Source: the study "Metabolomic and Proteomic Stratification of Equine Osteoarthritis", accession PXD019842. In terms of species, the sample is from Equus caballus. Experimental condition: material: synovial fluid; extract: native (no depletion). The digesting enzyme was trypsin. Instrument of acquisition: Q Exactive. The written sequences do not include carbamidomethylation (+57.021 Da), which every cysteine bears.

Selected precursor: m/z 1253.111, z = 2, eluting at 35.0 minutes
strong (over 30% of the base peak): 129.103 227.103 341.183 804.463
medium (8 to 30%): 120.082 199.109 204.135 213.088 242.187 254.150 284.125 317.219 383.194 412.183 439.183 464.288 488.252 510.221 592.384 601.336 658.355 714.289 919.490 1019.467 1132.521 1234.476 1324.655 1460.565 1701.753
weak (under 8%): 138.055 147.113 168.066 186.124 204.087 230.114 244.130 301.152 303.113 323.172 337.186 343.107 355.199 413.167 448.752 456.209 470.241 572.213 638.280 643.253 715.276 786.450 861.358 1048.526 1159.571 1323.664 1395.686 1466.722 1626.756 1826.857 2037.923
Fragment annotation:
120.082 immonium F
129.103 y1-H2O
147.113 y1
186.124 y2-H2O
204.135 y2
242.187 b2
284.125 internal-PDA
303.113 internal-CAA
317.219 y3
337.186 internal-KPE-H2O
341.183 internal-PDK
355.199 internal-KPE
412.183 internal-PDAQ
413.167 internal-EPDA
439.183 internal-PEPD
456.209 internal-DPDK
464.288 y4
488.252 internal-PDKF
510.221 internal-PEPDA
572.213 internal-PDAQC
592.384 y5
601.336 internal-PDKFL
638.280 internal-PEPDAQ
643.253 internal-PDAQCA
658.355 internal-PDKFLG
786.450 y7-H2O
804.463 y7
919.490 y8
1019.467 y18++
1048.526 y9
1132.521 y20++
1159.571 y10-H2O
1324.655 y11
1395.686 y12
1466.722 y13
1626.756 y14
1701.753 b15
2037.923 y18
Suggested sequence: LKPEPDAQCAAFQ[+0.9840]EDPDKFLGK
Certainty: 90%
Monoisotopic mass: 2504.1893 Da | Explained intensity: 71% | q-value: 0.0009 | Observed mass: 2504.207 Da | Stretches of unproven order: L1-K2, P3-E4, P5-Q8, F12-Q13, P16-D17